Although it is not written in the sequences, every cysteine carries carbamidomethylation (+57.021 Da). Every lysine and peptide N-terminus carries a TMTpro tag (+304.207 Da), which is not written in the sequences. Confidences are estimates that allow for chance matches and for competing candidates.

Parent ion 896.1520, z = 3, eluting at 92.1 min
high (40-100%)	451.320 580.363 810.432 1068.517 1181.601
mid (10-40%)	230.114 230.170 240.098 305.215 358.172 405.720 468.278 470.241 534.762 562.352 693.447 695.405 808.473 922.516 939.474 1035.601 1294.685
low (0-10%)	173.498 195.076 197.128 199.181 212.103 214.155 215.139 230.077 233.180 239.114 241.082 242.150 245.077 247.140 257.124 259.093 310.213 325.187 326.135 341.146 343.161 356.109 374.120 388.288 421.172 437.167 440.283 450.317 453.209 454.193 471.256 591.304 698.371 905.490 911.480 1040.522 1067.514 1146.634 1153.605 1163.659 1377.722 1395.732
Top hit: YLNDEELITQQLNDLEK (very high, 99%)
Modifications: only the fixed ones
Molecular formula: C106[13C]14H194N24[15N]4O40
Calculated monoisotopic mass: 2685.4358 Da
Mass error: -0.6 ppm
Matched intensity: 82%
Bond coverage: 15 of 16
Protein: SRC kinase signaling inhibitor 1 (Srcin1, Q9QXY2)
Species: Rattus norvegicus
Measured neutral mass: 2685.434 Da
Residues the ladder does not order: L2-N3
Peak labels:
451.320 → y1
580.363 → y2
693.447 → y3
808.473 → y4
922.516 → y5
1035.601 → y6
1163.659 → y7
468.278 → b1
695.405 → b3
810.432 → b4
939.474 → b5
1068.517 → b6
1181.601 → b7
1294.685 → b8
1395.732 → b9
562.352 → y2-H2O
905.490 → y5-NH3
1146.634 → y7-NH3
1377.722 → b9-H2O
440.283 → a1
911.480 → a5
1040.522 → a6
1153.605 → a7
197.128 → int(IT-H2O)
212.103 → int(TQ-H2O)
214.155 → int(QL-CO)
215.139 → int(IT)
230.077 → int(ND)
230.114 → int(TQ)
241.082 → int(EE-H2O)
242.150 → int(QL)
245.077 → int(DE)
257.124 → int(QQ)
259.093 → int(EE)
343.161 → int(LND)
356.109 → int(DEE-H2O)
358.172 → int(TQQ)
374.120 → int(DEE)
471.256 → int(ITQQ)
305.215 → tag ion

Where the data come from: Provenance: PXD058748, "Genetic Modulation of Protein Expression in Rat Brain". The analysed material came from Rattus norvegicus. The proteins underwent trypsin digestion. Recorded with HCD fragmentation (instrument: Orbitrap Fusion).